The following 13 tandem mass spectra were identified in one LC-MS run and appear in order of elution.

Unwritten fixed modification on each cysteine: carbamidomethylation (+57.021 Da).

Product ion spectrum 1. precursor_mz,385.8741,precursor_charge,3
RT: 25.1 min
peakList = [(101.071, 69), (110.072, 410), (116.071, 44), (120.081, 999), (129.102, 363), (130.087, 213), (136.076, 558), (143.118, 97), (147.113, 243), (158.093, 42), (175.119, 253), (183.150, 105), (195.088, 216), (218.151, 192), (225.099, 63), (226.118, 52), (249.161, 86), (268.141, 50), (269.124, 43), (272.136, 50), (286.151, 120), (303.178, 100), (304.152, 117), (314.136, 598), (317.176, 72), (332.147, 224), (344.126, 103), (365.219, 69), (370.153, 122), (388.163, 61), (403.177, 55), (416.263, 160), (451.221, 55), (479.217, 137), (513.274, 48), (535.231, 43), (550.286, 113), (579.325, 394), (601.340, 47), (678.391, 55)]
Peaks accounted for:
110.072  H immonium
158.093  y1-NH3
175.119  y1
272.136  b2
403.177  b3
Match: RDMLAGSLHR, 90%
Elemental formula: C47H82N18O14S
Residues whose order the peaks leave open: R1-D2, L4-H9

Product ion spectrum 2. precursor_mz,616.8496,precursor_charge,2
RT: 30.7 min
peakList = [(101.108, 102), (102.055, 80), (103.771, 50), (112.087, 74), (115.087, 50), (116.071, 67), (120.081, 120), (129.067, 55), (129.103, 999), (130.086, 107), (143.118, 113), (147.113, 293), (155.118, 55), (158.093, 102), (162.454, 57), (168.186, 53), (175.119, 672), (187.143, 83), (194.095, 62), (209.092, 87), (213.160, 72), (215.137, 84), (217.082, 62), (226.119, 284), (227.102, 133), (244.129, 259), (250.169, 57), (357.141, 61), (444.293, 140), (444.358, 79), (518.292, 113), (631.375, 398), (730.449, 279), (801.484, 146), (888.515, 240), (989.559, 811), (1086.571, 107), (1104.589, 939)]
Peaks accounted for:
101.108  a1
102.055  E immonium
112.087  R-NH3 immonium
158.093  y1-NH3
175.119  y1
187.143  LT-CO internal
213.160  VL internal
215.137  LT internal
217.082  DT internal
226.119  b2-H2O
227.102  b2-NH3
244.129  b2
518.292  y4
631.375  y5
730.449  y6
801.484  y7
888.515  y8
989.559  y9
1086.571  y10-H2O
1104.589  y10
Match: KDTSAVLTIER, 99%
Elemental formula: C52H93N15O19
Residues whose order the peaks leave open: T8-E10

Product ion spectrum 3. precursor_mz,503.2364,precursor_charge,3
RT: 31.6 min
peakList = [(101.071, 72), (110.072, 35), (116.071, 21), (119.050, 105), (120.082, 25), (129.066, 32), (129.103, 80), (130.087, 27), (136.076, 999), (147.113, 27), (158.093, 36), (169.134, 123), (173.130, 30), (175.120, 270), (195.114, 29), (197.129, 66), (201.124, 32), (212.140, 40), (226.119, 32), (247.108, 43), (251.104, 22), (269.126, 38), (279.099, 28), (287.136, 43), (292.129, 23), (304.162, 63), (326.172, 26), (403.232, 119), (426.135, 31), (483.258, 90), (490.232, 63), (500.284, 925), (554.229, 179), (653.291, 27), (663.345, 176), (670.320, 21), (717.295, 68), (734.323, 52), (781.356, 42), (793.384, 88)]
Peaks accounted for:
101.071  Q immonium
136.076  Y immonium
158.093  y1-NH3
169.134  PV-CO internal
175.120  y1
197.129  PV internal
212.140  b2-CH4SO
251.104  YD-CO internal
279.099  YD internal
287.136  y2-NH3
292.129  YQ internal
304.162  y2
326.172  PVE internal
403.232  y3
426.135  M(+15.99)YD internal
483.258  y4-NH3
490.232  b4-CH4SO
500.284  y4
554.229  b4
653.291  b5-CH4SO
663.345  y5
717.295  b5
781.356  b6-CH4SO
Match: KM(+15.99)YDYQYPVER, 99%
Elemental formula: C68H98N16O21S
Residues whose order the peaks leave open: K1-D4

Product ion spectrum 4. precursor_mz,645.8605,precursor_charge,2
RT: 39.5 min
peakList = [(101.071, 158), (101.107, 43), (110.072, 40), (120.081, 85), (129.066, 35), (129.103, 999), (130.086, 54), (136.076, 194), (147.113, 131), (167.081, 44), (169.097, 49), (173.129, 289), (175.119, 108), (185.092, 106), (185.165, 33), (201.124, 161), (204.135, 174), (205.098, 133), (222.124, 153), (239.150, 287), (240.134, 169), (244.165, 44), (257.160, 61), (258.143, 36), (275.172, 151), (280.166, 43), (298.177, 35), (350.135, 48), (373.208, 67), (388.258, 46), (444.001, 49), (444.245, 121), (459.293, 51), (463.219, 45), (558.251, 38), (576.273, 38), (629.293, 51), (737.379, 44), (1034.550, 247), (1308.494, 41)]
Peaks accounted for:
101.071  Q immonium
101.107  a1
129.103  y1-H2O
130.086  y1-NH3
136.076  Y immonium
147.113  y1
204.135  y2
239.150  b2-H2O
240.134  b2-NH3
257.160  b2
258.143  y3-NH3
275.172  y3
280.166  PSI-H2O internal
298.177  PSI internal
350.135  YDA internal
388.258  y4
459.293  y5
463.219  IYDA internal
737.379  y7
1034.550  y10
Match: KQPSIYDAIAGK, 99%
Elemental formula: C58H95N15O18
Residues whose order the peaks leave open: K1-Q2, P3-I5, Y6-D7

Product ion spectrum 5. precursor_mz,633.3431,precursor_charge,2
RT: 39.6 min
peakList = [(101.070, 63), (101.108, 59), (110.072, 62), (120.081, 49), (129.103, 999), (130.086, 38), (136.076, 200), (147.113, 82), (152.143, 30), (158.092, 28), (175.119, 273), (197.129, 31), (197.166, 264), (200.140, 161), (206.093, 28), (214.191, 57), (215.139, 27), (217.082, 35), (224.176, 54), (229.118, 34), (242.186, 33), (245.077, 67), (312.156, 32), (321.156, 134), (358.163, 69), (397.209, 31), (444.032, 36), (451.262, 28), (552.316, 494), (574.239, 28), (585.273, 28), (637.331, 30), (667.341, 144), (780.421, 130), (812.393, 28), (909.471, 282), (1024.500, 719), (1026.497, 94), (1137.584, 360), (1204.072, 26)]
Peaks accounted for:
101.108  a1
136.076  Y immonium
158.092  y1-NH3
175.119  y1
197.129  TL-H2O internal
214.191  a2
215.139  TL internal
217.082  DT internal
224.176  b2-H2O
229.118  ID internal
242.186  b2
245.077  DE internal
321.156  y2-NH3
358.163  IDE internal
451.262  y3
552.316  y4
667.341  y5
780.421  y6
909.471  y7
1024.500  y8
1137.584  y9
Match: KIDEIDTLYR, 99%
Elemental formula: C56H92N14O19
Residues whose order the peaks leave open: L8-Y9

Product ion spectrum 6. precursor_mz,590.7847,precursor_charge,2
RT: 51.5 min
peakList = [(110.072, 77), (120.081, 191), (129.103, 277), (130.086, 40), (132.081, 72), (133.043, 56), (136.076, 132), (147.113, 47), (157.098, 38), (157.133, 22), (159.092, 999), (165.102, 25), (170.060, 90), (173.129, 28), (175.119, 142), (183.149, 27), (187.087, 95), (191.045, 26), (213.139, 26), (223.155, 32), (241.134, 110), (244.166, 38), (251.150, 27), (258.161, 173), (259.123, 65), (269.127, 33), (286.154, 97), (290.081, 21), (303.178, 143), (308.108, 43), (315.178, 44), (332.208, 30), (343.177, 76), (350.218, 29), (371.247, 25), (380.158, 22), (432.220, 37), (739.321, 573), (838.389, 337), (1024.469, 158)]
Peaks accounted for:
120.081  F immonium
129.103  a2
133.043  C(cam) immonium
157.098  b2
159.092  W immonium
175.119  y1
286.154  y2-NH3
290.081  CE internal
303.178  y2
308.108  FC internal
343.177  b3
432.220  y3
739.321  y5
838.389  y6
1024.469  y7
Match: GVWVFCEQR, 99%
Elemental formula: C53H77N15O14S
Residues whose order the peaks leave open: G1-V2, F5-C6

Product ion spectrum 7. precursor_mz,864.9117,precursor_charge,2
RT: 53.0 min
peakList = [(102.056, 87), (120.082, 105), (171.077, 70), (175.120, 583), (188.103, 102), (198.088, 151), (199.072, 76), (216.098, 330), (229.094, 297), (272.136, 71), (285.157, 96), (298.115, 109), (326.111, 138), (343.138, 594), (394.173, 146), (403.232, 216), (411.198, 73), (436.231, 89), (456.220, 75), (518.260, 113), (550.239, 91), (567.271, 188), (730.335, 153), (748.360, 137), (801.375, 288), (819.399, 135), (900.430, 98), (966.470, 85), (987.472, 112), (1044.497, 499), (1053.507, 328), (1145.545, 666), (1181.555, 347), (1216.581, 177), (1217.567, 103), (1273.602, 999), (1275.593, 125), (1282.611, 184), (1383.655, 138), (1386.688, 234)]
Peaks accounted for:
120.082  F immonium
175.120  y1
229.094  b3
272.136  y2-NH3
285.157  GNL internal
326.111  b4-NH3
343.138  b4
436.231  y3
456.220  b5
550.239  y4-NH3
567.271  y4
730.335  y5
801.375  y6
987.472  y8
1044.497  y9
1145.545  y10
1216.581  y11
1273.602  y12
1275.593  b14-H2O
1386.688  y13
Match: NGGNLGATGSVAYMFNR, 99%
Elemental formula: C73H113N23O24S
Residues whose order the peaks leave open: N1-G3, S10-V11, F15-N16

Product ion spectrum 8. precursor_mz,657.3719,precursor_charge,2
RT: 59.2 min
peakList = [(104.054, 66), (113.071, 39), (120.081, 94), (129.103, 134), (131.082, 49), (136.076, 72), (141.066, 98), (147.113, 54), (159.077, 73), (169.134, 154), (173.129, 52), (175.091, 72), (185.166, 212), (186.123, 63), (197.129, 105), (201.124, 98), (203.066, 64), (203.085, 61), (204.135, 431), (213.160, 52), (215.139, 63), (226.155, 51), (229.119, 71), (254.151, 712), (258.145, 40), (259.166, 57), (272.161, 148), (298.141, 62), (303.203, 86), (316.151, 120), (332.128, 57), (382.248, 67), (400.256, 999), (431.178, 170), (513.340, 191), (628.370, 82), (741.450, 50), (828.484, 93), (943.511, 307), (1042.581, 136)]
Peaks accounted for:
129.103  y1-H2O
131.082  a2
141.066  b2-H2O
147.113  y1
159.077  b2
169.134  PV-CO internal
173.129  SL-CO internal
185.166  LV-CO internal
186.123  y2-H2O
197.129  PV internal
201.124  SL internal
203.066  DS internal
204.135  y2
213.160  LV internal
215.139  TL internal
229.119  LD internal
254.151  b3-H2O
272.161  b3
298.141  DSL-H2O internal
303.203  y3
316.151  DSL internal
382.248  y4-H2O
400.256  y4
431.178  DSLD internal
513.340  y5
628.370  y6
741.450  y7
828.484  y8
943.511  y9
1042.581  y10
Match: GTLVDSLDLPVGK, 99%
Elemental formula: C58H100N14O20
Residues whose order the peaks leave open: G1-T2

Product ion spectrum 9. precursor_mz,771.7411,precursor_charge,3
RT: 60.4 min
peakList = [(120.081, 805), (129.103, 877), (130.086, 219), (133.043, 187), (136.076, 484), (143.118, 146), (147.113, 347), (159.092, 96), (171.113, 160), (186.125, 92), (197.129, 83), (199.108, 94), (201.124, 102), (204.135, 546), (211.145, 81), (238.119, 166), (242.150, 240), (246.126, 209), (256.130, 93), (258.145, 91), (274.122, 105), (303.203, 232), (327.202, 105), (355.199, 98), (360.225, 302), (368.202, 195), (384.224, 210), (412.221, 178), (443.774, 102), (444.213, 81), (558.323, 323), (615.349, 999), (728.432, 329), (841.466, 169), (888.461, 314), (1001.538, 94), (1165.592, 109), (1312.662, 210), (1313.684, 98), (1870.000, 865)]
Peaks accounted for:
120.081  F immonium
129.103  y1-H2O
130.086  y1-NH3
133.043  C(cam) immonium
143.118  GL-CO internal
147.113  y1
171.113  GL internal
186.125  y2-H2O
199.108  PT internal
201.124  LS internal
204.135  y2
211.145  PL internal
238.119  GPT-H2O internal
242.150  b3
246.126  LC-CO internal
256.130  GPT internal
258.145  GLS internal
274.122  LC internal
303.203  y3
355.199  PLGS internal
360.225  y4
368.202  PNR internal
412.221  PTGVG internal
444.213  b5
558.323  y6
615.349  y7
728.432  y8
888.461  y9
1001.538  y10
1165.592  b12
1312.662  b13
1870.000  y18
Match: AGLSDPNRPLGSFLCIGPTGVGK, 99%
Elemental formula: C101H165N29O31S
Residues whose order the peaks leave open: A1-L3, S4-D5, P6-S12, P18-T19

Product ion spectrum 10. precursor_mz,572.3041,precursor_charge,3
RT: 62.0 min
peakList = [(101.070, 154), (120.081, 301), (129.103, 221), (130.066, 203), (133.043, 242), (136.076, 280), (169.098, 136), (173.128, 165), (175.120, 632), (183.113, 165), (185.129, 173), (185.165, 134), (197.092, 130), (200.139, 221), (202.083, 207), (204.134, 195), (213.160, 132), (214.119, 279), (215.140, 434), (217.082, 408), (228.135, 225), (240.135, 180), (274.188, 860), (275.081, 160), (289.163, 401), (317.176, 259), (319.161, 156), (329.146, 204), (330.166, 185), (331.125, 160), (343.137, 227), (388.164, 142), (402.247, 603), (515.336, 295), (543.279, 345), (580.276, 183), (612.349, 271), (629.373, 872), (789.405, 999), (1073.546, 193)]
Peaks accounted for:
133.043  C(cam) immonium
175.120  y1
185.165  LV-CO internal
197.092  b2-NH3
200.139  NL-CO internal
202.083  NS internal
213.160  LV internal
214.119  b2
217.082  SE internal
228.135  NL internal
275.081  CN internal
289.163  y2
330.166  SEL internal
331.125  NSE internal
388.164  NLC internal
402.247  y3
515.336  y4
543.279  b5
612.349  y5-NH3
629.373  y5
789.405  y6
1073.546  y9
Match: VNSELVGNLCNLINR, 99%
Elemental formula: C71H123N23O24S
Residues whose order the peaks leave open: V1-N2, S3-L5, G7-L9

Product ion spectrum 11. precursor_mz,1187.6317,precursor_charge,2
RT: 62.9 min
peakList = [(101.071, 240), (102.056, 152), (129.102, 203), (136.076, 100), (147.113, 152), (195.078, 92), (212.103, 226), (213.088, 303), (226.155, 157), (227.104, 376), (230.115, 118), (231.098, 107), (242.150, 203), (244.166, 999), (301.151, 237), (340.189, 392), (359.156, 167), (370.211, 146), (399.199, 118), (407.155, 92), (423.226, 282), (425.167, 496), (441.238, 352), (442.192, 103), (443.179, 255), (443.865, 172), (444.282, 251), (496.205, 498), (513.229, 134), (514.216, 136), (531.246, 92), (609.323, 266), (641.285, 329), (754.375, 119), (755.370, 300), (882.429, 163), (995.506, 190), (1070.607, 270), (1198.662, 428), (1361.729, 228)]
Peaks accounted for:
101.071  a1
102.056  E immonium
129.102  y1-H2O
136.076  Y immonium
147.113  y1
212.103  b2-H2O
213.088  b2-NH3
226.155  y2-H2O
227.104  PE internal
230.115  b2
231.098  TE internal
242.150  QL internal
244.166  y2
301.151  TAQ internal
340.189  PEI internal
359.156  b3
370.211  QLQ internal
441.238  PEIT internal
442.192  b4-H2O
443.179  b4-NH3
444.282  y4
513.229  b5-H2O
514.216  b5-NH3
531.246  b5
641.285  b6-H2O
754.375  b7-H2O
882.429  b8-H2O
995.506  b9-H2O
1070.607  y10
1198.662  y12
1361.729  y13
Match: QTETAQLQLYGAPEITSVSIPK, 90%
Elemental formula: C105H172N26O36
Residues whose order the peaks leave open: Q1-T2, T4-A5, Q6-L9, G11-A12, P13-V18, S19-I20

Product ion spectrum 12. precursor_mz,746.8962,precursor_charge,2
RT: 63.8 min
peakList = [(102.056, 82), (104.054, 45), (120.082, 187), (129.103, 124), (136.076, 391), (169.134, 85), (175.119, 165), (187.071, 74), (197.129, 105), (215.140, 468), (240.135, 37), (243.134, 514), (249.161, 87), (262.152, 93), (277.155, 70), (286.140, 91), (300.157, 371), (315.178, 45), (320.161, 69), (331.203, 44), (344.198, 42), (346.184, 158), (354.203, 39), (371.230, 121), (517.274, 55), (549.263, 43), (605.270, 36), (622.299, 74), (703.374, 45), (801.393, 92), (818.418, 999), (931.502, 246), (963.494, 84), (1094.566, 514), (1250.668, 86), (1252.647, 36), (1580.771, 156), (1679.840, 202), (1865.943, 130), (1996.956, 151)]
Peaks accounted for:
102.056  E immonium
120.082  F immonium
136.076  Y immonium
169.134  PV-CO internal
175.119  y1
187.071  EG internal
197.129  PV internal
215.140  a2
243.134  b2
249.161  YL-CO internal
277.155  YL internal
286.140  EGV internal
300.157  b3
320.161  GVY internal
344.198  PVF internal
346.184  y3
605.270  y5-NH3
622.299  y5
801.393  y7-NH3
818.418  y7
931.502  y8
1094.566  y9
1250.668  y11
Match: LEGVYLPVFEGNR, 99%
Elemental formula: C69H105N17O20
Residues whose order the peaks leave open: L1-E2, P7-V8, F9-E10, G11-N12

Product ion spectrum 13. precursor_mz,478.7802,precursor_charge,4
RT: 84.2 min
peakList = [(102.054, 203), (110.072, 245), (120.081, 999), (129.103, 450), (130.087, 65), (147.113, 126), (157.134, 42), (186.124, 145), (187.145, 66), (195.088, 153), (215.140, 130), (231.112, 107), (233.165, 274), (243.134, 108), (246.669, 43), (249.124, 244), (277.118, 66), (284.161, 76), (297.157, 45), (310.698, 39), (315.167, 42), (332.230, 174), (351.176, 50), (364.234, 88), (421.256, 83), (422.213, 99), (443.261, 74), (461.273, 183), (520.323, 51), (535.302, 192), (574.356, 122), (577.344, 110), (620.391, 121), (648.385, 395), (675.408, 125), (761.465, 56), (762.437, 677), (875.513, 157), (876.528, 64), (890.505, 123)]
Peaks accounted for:
102.054  E immonium
110.072  H immonium
120.081  F immonium
129.103  y1-H2O
130.087  y1-NH3
147.113  y1
186.124  GK internal
187.145  TL-CO internal
195.088  HG internal
215.140  TL internal
243.134  LE internal
249.124  EF-CO internal
277.118  EF internal
297.157  EGK-H2O internal
315.167  EGK internal
332.230  y3
351.176  HGVG internal
364.234  b3
421.256  b4
443.261  y4-H2O
461.273  y4
520.323  b5
574.356  y5
577.344  b6
620.391  a7
648.385  b7
675.408  y6
761.465  b8
762.437  y7
875.513  y8
890.505  b9
Match: IIHGVGALEFLSTLEGKK, 99%
Elemental formula: C88H146N22O25
Residues whose order the peaks leave open: I1-H3, G16-K17

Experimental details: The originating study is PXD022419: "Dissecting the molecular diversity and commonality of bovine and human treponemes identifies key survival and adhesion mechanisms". Conditions of this sample: material: cell pellet. The enzyme used for digestion was trypsin. Instrument for these spectra: Q Exactive.